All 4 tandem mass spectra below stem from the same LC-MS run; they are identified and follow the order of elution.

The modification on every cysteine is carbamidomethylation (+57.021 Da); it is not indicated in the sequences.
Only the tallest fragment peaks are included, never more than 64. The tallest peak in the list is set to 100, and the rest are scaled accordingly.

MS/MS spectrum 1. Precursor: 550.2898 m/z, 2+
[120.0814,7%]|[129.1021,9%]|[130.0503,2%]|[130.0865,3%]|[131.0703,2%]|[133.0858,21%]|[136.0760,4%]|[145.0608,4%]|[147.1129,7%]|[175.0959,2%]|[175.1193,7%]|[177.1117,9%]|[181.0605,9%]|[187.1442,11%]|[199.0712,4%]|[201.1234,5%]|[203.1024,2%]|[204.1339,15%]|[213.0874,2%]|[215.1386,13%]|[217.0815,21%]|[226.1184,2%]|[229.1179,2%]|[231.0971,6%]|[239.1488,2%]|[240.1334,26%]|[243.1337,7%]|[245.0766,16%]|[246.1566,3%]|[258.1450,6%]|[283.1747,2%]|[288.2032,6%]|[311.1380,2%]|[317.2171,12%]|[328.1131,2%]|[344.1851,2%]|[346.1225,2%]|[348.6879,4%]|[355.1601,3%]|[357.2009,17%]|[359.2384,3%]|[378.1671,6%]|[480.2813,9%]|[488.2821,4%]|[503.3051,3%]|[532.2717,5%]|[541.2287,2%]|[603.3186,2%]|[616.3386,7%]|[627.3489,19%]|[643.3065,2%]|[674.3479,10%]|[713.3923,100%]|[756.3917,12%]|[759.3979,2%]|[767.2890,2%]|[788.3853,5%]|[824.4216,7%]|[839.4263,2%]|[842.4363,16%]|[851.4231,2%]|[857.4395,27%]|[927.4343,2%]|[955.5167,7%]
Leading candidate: (+43.01)-TLEPQELAR
Conf.: 99%
Calculated monoisotopic mass: 1098.5669 Da
Protein: Ataxin-2-like protein (ATXN2L, Q8WWM7)
Assigned peaks:
[120.0814,7%] ?|[129.1021,9%] ?|[130.0503,2%] ?|[130.0865,3%] ?|[131.0703,2%] ?|[133.0858,21%] ?|[136.0760,4%] ?|[145.0608,4%] b1|[147.1129,7%] ?|[175.0959,2%] ?|[175.1193,7%] y1|[177.1117,9%] ?|[181.0605,9%] ?|[187.1442,11%] ?|[199.0712,4%] ?|[201.1234,5%] ?|[203.1024,2%] ?|[204.1339,15%] ?|[213.0874,2%] ?|[215.1386,13%] ?|[217.0815,21%] ?|[226.1184,2%] ?|[229.1179,2%] ?|[231.0971,6%] ?|[239.1488,2%] ?|[240.1334,26%] b2-H2O|[243.1337,7%] ?|[245.0766,16%] ?|[246.1566,3%] y2|[258.1450,6%] b2|[283.1747,2%] ?|[288.2032,6%] ?|[311.1380,2%] ?|[317.2171,12%] ?|[328.1131,2%] ?|[344.1851,2%] ?|[346.1225,2%] ?|[348.6879,4%] y6-NH3++|[355.1601,3%] int EPQ|[357.2009,17%] y6++|[359.2384,3%] y3|[378.1671,6%] ?|[480.2813,9%] ?|[488.2821,4%] y4|[503.3051,3%] ?|[532.2717,5%] ?|[541.2287,2%] ?|[603.3186,2%] ?|[616.3386,7%] y5|[627.3489,19%] ?|[643.3065,2%] ?|[674.3479,10%] ?|[713.3923,100%] y6|[756.3917,12%] ?|[759.3979,2%] ?|[767.2890,2%] ?|[788.3853,5%] ?|[824.4216,7%] y7-H2O|[839.4263,2%] ?|[842.4363,16%] y7|[851.4231,2%] ?|[857.4395,27%] ?|[927.4343,2%] ?|[955.5167,7%] y8

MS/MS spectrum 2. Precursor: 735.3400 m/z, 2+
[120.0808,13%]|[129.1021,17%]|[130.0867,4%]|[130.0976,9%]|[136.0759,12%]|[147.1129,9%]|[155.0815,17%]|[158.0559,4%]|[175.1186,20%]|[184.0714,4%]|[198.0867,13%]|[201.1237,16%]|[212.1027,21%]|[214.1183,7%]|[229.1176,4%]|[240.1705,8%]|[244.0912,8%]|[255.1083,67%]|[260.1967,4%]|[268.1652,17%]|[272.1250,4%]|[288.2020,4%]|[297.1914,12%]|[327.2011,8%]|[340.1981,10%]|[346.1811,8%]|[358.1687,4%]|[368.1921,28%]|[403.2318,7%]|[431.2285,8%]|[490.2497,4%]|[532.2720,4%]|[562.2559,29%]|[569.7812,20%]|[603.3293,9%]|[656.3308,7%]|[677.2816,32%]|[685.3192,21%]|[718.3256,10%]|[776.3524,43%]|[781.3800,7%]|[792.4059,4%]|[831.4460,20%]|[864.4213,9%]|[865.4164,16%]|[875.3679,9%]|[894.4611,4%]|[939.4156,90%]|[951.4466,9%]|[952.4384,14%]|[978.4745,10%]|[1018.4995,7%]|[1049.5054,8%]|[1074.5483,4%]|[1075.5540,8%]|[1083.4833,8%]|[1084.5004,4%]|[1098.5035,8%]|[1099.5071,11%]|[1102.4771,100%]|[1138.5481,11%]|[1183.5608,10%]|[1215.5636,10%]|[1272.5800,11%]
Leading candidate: (+43.01)-GPGLYYVDSEGNR
Conf.: 99%
Calculated monoisotopic mass: 1468.6583 Da
Protein: Proteasome subunit beta type-5 (PSMB5, P28074)
Assigned peaks:
[120.0808,13%] ?|[129.1021,17%] ?|[130.0867,4%] ?|[130.0976,9%] ?|[136.0759,12%] Y immonium|[147.1129,9%] ?|[155.0815,17%] int PG|[158.0559,4%] ?|[175.1186,20%] y1|[184.0714,4%] ?|[198.0867,13%] b2|[201.1237,16%] ?|[212.1027,21%] ?|[214.1183,7%] ?|[229.1176,4%] ?|[240.1705,8%] ?|[244.0912,8%] ?|[255.1083,67%] b3|[260.1967,4%] ?|[268.1652,17%] int PGL|[272.1250,4%] ?|[288.2020,4%] ?|[297.1914,12%] ?|[327.2011,8%] ?|[340.1981,10%] a4|[346.1811,8%] y3|[358.1687,4%] ?|[368.1921,28%] b4|[403.2318,7%] ?|[431.2285,8%] int PGLY|[490.2497,4%] ?|[532.2720,4%] ?|[562.2559,29%] y5|[569.7812,20%] ?|[603.3293,9%] ?|[656.3308,7%] ?|[677.2816,32%] y6|[685.3192,21%] y12++|[718.3256,10%] ?|[776.3524,43%] y7|[781.3800,7%] ?|[792.4059,4%] ?|[831.4460,20%] ?|[864.4213,9%] ?|[865.4164,16%] ?|[875.3679,9%] ?|[894.4611,4%] ?|[939.4156,90%] y8|[951.4466,9%] ?|[952.4384,14%] ?|[978.4745,10%] ?|[1018.4995,7%] ?|[1049.5054,8%] ?|[1074.5483,4%] ?|[1075.5540,8%] ?|[1083.4833,8%] ?|[1084.5004,4%] ?|[1098.5035,8%] ?|[1099.5071,11%] ?|[1102.4771,100%] y9|[1138.5481,11%] ?|[1183.5608,10%] ?|[1215.5636,10%] y10|[1272.5800,11%] y11

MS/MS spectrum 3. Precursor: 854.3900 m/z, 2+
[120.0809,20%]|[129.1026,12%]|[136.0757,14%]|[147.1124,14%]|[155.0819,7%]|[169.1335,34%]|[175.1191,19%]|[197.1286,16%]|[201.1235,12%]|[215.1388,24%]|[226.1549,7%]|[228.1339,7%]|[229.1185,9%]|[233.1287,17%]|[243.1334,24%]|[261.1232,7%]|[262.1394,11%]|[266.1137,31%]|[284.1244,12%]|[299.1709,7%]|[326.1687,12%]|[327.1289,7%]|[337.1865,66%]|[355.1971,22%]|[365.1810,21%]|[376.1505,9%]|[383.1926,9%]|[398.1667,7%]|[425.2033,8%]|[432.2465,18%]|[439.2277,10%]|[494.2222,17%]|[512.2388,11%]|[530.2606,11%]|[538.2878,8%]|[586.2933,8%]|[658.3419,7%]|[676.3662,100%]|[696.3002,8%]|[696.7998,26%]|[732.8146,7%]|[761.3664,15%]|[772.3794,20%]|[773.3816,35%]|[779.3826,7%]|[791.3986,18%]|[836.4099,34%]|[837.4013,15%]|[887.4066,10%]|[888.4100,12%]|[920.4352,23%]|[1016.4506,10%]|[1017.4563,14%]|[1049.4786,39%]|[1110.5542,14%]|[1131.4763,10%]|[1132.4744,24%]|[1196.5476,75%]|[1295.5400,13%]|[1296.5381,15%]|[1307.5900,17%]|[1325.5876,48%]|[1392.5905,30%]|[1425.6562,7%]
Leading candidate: EGPVQ(+0.98)FEEDPFGLDK
Conf.: 99%
Calculated monoisotopic mass: 1706.7675 Da
Protein: SNW domain-containing protein 1 (SNW1, Q13573)
Assigned peaks:
[120.0809,20%] F immonium|[129.1026,12%] y1-H2O|[136.0757,14%] ?|[147.1124,14%] y1|[155.0819,7%] int GP|[169.1335,34%] int PV-CO|[175.1191,19%] ?|[197.1286,16%] int PV|[201.1235,12%] int VQ(+0.98)-CO|[215.1388,24%] ?|[226.1549,7%] ?|[228.1339,7%] ?|[229.1185,9%] int VQ(+0.98)|[233.1287,17%] ?|[243.1334,24%] ?|[261.1232,7%] ?|[262.1394,11%] y2|[266.1137,31%] b3-H2O|[284.1244,12%] b3|[299.1709,7%] ?|[326.1687,12%] int PVQ(+0.98)|[327.1289,7%] ?|[337.1865,66%] ?|[355.1971,22%] a4|[365.1810,21%] b4-H2O|[376.1505,9%] ?|[383.1926,9%] b4|[398.1667,7%] ?|[425.2033,8%] ?|[432.2465,18%] y4|[439.2277,10%] ?|[494.2222,17%] b5-H2O|[512.2388,11%] b5|[530.2606,11%] int PFGLD|[538.2878,8%] ?|[586.2933,8%] ?|[658.3419,7%] ?|[676.3662,100%] y6|[696.3002,8%] ?|[696.7998,26%] ?|[732.8146,7%] ?|[761.3664,15%] y13++|[772.3794,20%] ?|[773.3816,35%] y7-H2O|[779.3826,7%] ?|[791.3986,18%] y7|[836.4099,34%] ?|[837.4013,15%] ?|[887.4066,10%] ?|[888.4100,12%] ?|[920.4352,23%] y8|[1016.4506,10%] ?|[1017.4563,14%] ?|[1049.4786,39%] y9|[1110.5542,14%] ?|[1131.4763,10%] ?|[1132.4744,24%] ?|[1196.5476,75%] y10|[1295.5400,13%] ?|[1296.5381,15%] ?|[1307.5900,17%] y11-H2O|[1325.5876,48%] y11|[1392.5905,30%] ?|[1425.6562,7%] ?

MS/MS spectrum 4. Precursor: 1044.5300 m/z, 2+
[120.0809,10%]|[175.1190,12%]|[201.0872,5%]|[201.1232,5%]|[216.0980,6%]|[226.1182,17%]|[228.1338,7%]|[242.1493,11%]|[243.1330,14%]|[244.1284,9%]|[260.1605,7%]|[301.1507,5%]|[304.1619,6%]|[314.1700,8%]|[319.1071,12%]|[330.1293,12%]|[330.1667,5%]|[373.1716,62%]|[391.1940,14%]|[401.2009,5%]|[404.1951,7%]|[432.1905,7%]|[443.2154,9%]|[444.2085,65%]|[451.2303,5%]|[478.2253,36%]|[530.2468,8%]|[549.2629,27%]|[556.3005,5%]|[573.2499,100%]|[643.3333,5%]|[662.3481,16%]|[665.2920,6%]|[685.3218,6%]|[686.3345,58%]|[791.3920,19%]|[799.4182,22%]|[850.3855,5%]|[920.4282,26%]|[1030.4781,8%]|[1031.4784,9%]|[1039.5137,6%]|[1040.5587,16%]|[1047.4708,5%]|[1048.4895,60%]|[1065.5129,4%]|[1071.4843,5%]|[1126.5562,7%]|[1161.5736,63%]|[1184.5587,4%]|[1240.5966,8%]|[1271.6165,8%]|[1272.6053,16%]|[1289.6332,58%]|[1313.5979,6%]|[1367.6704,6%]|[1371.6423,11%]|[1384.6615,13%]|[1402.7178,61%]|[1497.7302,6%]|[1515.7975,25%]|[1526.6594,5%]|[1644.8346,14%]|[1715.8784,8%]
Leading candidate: (+43.01)-SLEAEILQLQEELASSER
Conf.: 99%
Calculated monoisotopic mass: 2087.0382 Da
Protein: Myosin-10 (MYH10, P35580)
Assigned peaks:
[120.0809,10%] ?|[175.1190,12%] y1|[201.0872,5%] int EA|[201.1232,5%] ?|[216.0980,6%] ?|[226.1182,17%] b2-H2O|[228.1338,7%] ?|[242.1493,11%] int LQ|[243.1330,14%] int LE|[244.1284,9%] b2|[260.1605,7%] ?|[301.1507,5%] ?|[304.1619,6%] y2|[314.1700,8%] int LEA|[319.1071,12%] ?|[330.1293,12%] int EAE|[330.1667,5%] ?|[373.1716,62%] b3|[391.1940,14%] y3|[401.2009,5%] int ELAS|[404.1951,7%] ?|[432.1905,7%] ?|[443.2154,9%] int LEAE|[444.2085,65%] b4|[451.2303,5%] ?|[478.2253,36%] y4|[530.2468,8%] ?|[549.2629,27%] y5|[556.3005,5%] ?|[573.2499,100%] b5|[643.3333,5%] ?|[662.3481,16%] y6|[665.2920,6%] ?|[685.3218,6%] ?|[686.3345,58%] b6|[791.3920,19%] y7|[799.4182,22%] b7|[850.3855,5%] ?|[920.4282,26%] y8|[1030.4781,8%] y9-H2O|[1031.4784,9%] y9-H2O M+1|[1039.5137,6%] ?|[1040.5587,16%] b9|[1047.4708,5%] ?|[1048.4895,60%] y9|[1065.5129,4%] ?|[1071.4843,5%] ?|[1126.5562,7%] ?|[1161.5736,63%] y10|[1184.5587,4%] ?|[1240.5966,8%] ?|[1271.6165,8%] y11-H2O|[1272.6053,16%] y11-NH3|[1289.6332,58%] y11|[1313.5979,6%] ?|[1367.6704,6%] ?|[1371.6423,11%] ?|[1384.6615,13%] ?|[1402.7178,61%] y12|[1497.7302,6%] ?|[1515.7975,25%] y13|[1526.6594,5%] ?|[1644.8346,14%] y14|[1715.8784,8%] y15

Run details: organism=Homo sapiens. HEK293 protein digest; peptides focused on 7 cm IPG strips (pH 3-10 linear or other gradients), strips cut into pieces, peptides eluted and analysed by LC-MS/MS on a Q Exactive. enzyme=trypsin. Ions fragmented via HCD.